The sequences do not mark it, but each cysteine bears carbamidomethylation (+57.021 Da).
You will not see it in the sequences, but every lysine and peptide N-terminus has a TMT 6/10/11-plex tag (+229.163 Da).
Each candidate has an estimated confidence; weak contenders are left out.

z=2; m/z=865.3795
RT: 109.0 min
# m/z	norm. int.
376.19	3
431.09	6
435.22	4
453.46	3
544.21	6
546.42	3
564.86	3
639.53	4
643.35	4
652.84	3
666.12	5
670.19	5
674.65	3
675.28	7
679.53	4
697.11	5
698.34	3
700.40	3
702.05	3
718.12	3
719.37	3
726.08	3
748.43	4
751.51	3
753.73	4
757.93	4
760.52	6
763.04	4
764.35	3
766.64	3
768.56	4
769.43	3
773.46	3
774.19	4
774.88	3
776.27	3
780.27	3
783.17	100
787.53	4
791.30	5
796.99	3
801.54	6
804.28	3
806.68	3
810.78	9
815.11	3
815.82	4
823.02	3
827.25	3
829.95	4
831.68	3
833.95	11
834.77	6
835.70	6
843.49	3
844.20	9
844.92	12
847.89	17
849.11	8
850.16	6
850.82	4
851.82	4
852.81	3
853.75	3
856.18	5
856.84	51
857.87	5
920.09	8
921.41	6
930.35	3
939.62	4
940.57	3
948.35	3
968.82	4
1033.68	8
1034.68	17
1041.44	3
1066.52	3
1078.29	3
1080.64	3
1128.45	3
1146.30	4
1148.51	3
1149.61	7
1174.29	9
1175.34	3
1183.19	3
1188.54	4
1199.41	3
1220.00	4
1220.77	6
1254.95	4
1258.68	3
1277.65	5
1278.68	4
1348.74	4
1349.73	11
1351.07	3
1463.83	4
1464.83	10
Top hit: STEEDEIDEADTF (very high, 99%)
Molecular formula: C69[13C]4H109N14[15N]O33
Mass error: +1.6 ppm
Explained intensity: 17%
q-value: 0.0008
Protein match: Cullin 1 (PAPYR_2292, A0ABQ8UQZ9)
Taxon: Paratrimastix pyriformis
Precursor neutral mass: 1728.744 Da
Peptide ends: one end was not made by the enzyme
Residues the ladder does not order: S1-D5, T12-F13
Annotated peaks: 453.46 is y(4) | 810.78 is y(7) | 939.62 is y(8) | 1033.68 is b(7) | 1148.51 is b(8) | 1277.65 is b(9) | 1348.74 is b(10) | 1463.83 is b(11) | 773.46 is b(5)-H2O | 856.84 is precursor-H2O^2 | 940.57 is y(8) isotope | 1278.68 is b(9) isotope

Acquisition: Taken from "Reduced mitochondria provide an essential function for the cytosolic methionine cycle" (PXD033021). The sample originates from Paratrimastix pyriformis. Recorded for this sample: material: cells; tmt channels: differential centrifugation subcellular fractions (LOPIT). Proteins were proteolysed with trypsin. MS instrument: Orbitrap Fusion | fragmentation: CID. The fragment scans are low resolution (about ±0.5 m/z).